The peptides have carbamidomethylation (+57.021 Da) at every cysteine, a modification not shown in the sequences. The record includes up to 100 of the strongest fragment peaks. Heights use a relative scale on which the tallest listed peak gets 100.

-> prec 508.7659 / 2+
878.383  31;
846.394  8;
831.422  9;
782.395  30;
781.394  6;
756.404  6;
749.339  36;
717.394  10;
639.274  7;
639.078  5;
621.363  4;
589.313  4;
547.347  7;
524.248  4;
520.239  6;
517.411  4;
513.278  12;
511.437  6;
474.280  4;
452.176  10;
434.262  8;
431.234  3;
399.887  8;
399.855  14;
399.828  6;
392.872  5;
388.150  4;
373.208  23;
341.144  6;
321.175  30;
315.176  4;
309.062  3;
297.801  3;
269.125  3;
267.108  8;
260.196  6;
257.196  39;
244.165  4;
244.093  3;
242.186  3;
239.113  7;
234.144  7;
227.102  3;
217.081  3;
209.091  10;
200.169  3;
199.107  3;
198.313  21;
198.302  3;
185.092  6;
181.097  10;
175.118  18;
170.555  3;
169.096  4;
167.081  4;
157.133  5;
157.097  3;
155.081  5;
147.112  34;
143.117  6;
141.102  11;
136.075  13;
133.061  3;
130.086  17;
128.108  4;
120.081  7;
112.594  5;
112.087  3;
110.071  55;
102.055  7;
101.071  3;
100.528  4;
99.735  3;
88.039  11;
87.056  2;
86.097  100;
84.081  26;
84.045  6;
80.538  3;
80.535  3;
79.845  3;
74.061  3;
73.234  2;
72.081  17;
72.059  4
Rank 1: EPDQLLSSK
Assignment confidence: 99%
Other candidates: -
PTMs: none; Precursor mass error: -1.3 ppm; Explained intensity: 33%; Cleavages seen: 6 of 8; Protein's organism: Schistosoma mansoni; Observed mass: 1015.517 Da; Order not fixed by the main ion series: E1-P2, D3-Q4
Matched peaks: 84.045 immonium E-H2O | 84.081 immonium K-NH3 | 86.097 immonium L/I | 88.039 immonium D | 101.071 immonium Q | 102.055 a1 | 130.086 y1-NH3 | 147.112 y1 | 199.107 a2 | 209.091 b2-H2O | 227.102 b2 | 234.144 y2 | 321.175 y3 | 341.144 PDQ internal | 434.262 y4 | 452.176 b4-H2O | 547.347 y5

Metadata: The sample was prepared from Schistosoma mansoni. Conditions of this sample: material: esophageal fragment of adult worm; time: adult, 45 days after mouse infection. Protein digestion was performed with trypsin. For these measurements the instrument was Q Exactive HF.